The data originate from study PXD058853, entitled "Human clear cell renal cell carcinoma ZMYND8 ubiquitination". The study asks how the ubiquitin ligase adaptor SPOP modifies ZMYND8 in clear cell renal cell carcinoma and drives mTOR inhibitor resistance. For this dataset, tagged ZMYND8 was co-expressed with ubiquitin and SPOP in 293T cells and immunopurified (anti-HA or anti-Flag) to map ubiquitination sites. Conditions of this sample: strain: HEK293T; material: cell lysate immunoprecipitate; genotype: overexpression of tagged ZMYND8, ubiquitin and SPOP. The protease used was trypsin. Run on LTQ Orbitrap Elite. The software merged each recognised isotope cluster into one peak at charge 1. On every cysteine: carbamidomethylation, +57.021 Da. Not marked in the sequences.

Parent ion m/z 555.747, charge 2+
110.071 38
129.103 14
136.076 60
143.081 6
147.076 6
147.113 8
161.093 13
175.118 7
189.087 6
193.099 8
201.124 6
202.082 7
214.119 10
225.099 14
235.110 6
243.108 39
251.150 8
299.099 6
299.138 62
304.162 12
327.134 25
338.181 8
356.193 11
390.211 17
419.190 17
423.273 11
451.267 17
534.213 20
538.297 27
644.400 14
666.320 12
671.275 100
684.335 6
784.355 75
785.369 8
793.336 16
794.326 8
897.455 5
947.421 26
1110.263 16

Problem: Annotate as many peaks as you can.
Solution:
y(2)+ +RE: 304.162
y(3)+ +D: 419.190
y(4)+ +D: 534.213
y(5)+ +H: 671.275
y(6)+ +L: 784.355
y(7)+ +Y: 947.421
b(2)+ +YY: 327.134
a(2)+: 299.138
internal LH: 251.150
imm(H): 110.071
imm(Y): 136.076

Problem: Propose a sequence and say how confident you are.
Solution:
* YYLHDDRE	0.99

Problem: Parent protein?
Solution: Thyroid hormone receptor-associated protein 3 (THRAP3, Q9Y2W1), residues 880 to 887.

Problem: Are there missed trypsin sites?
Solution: Uncut after R7; total 1.

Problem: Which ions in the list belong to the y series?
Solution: y2, y3, y4, y5, y6 and y7.

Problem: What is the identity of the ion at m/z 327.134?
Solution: m/z 327.134 is identified as b(2)+, representing the first 2 residues (YY), charge 1+.